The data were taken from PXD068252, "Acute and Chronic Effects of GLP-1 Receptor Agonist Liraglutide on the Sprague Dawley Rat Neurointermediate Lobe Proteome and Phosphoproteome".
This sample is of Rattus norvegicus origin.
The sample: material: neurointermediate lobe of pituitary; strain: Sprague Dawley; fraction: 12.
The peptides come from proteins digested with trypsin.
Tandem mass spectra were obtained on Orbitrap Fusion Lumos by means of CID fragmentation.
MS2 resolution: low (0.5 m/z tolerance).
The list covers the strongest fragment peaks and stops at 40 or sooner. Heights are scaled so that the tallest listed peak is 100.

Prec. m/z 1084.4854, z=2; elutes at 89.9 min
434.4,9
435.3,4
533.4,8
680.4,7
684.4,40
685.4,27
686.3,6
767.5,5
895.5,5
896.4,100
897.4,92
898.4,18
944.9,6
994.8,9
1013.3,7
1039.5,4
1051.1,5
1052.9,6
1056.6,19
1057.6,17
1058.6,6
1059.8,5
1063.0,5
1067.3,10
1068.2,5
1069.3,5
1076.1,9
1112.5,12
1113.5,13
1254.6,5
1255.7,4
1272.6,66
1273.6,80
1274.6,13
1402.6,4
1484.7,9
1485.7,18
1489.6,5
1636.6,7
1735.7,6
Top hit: [TMTpro]-EVFSSSDTDPDMAFC[Carbamidomethyl]R
Assignment confidence: 90%
Mods: a TMTpro tag on the N-terminus and carbamidomethylation on C15
Chemical formula: C85[13C]7H139N21[15N]2O33S2
Error: +1.8 ppm
Intensity explained: 42%
Bonds covered: 7 of 15
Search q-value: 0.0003
From protein: Multifunctional procollagen lysine hydroxylase and glycosyltransferase LH3 (Plod3, Q5U367)
Order not shown by the fragments: S5-D7, T8-D9, P10-D11, M12-R16
Peak labels:
y7 896.4
b9 1272.6
y5 684.4
b7 1056.6
y9 1112.5
b11 1484.7
b1 434.4
b2 533.4
b3 680.4
b4 767.5
b9-H2O 1254.6
b7-NH3 1039.5
b9-H2O 13C 1255.7